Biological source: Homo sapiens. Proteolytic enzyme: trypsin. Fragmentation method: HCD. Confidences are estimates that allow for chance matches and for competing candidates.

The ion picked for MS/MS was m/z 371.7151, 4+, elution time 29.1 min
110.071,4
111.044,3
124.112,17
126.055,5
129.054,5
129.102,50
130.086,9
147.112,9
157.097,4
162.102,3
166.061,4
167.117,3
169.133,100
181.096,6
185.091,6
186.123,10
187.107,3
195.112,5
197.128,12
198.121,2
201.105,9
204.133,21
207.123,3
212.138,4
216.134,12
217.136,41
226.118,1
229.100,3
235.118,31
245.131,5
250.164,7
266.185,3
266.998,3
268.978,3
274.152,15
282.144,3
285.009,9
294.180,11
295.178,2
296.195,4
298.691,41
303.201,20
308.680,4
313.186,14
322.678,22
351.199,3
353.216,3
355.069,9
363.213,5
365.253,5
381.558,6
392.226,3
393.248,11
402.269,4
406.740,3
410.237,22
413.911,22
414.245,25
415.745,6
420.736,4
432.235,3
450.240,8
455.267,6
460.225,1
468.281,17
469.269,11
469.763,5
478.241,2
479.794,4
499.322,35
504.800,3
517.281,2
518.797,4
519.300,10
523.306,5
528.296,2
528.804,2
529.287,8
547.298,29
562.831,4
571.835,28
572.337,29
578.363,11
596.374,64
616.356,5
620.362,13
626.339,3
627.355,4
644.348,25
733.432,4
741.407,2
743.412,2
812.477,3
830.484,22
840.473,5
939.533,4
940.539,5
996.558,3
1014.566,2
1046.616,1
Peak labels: y6 596.374 | y1-H2O 129.102 | a2 217.136 | y6²⁺ 298.691 | y5 499.322 | y11²⁺+i 572.337 | int. PSKPH 547.298 | y11²⁺ 571.835 | y12³⁺+i 414.245 | int. PPSKPH 644.348 | int. PPSK 410.237 | y12³⁺ 413.911 | y8 830.484 | y2 204.133 | y3 303.201 | int. PSK 313.186 | y12²⁺ 620.362 | int. PPV 294.180 | int. PPVV 393.248 | y2-H2O 186.123 | y1 147.112 | y1-NH3 130.086 | y5²⁺ 250.164 | y8²⁺ 415.745 | y11³⁺ 381.558 | int. KPH 363.213 | b2 245.131 | y10²⁺ 523.306 | y11-H2O²⁺ 562.831 | imm. H 110.071 | y4 402.269 | int. PVV 296.195 | y9²⁺ 479.794 | y7 733.432 | int. PHPPVV 627.355 | int. PPS 282.144 | y2-NH3 187.107 | int. PVVG 353.216 | int. PSK-H2O 295.178
Likeliest peptide: IMPPSKPHPPVVGK 0.99
Modifications: none
Chemical formula: C69H114N18O16S
Backbone bonds with an ion: 12 of 13
Taxon: Homo sapiens
Order taken from the database: I1-M2